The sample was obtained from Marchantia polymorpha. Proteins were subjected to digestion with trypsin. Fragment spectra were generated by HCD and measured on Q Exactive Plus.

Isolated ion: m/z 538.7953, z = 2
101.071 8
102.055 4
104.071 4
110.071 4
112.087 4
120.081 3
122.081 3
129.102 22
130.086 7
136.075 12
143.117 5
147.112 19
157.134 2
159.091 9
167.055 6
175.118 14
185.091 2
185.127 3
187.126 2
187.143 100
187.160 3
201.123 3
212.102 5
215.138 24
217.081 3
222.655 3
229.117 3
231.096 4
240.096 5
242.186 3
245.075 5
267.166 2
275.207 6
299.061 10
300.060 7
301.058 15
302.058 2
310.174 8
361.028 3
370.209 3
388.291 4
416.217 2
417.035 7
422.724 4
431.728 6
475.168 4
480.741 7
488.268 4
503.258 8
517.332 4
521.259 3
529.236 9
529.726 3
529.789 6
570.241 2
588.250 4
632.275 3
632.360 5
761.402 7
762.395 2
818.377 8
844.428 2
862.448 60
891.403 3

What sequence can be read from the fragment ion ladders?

The precursor's neutral mass is 1075.576 Da, given m/z 538.7953 and charge 2+.

y ions, from the C-terminus, starting at water plus a proton (19.018):
y1 147.112: +128.094 = K
y2 275.207: +128.095 = K
y3 388.291: +113.084 = L/I
y4 517.332: +129.041 = E
y5 632.360: +115.028 = D
y6 761.402: +129.042 = possibly E
y7 862.448: +101.046 = T
MH+ - last y ion: 214.14 = perhaps L/I + T (order unknown)

Together the steps give <gap 214.14>T<gap 129.042>DELKK, with each open stretch written as its mass. Any L could be I.

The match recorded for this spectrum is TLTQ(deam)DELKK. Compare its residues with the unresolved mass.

The gap of 214.14 is TL, calculated 214.132.
The gap of 129.042 is Q(deam), calculated 129.043.
Its calculated mass is 1075.576 Da, and the precursor gives 1075.576.

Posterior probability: 99%
Fragment annotation:
immonium E 102.06
y1-H2O 129.10
y1-NH3 130.09
y1 147.11
a2 187.14
b2 215.14
int Q(deam)D-CO 217.08
int TQ(deam) 231.10
int LK 242.19
int Q(deam)D 245.08
y2 275.21
y3 388.29
y7-H2O 2+ 422.72
y7 2+ 431.73
int TQ(deam)DE 475.17
y8 2+ 488.27
y4 517.33
p-H2O 2+ 529.79
y5 632.36
y6 761.40
y7 862.45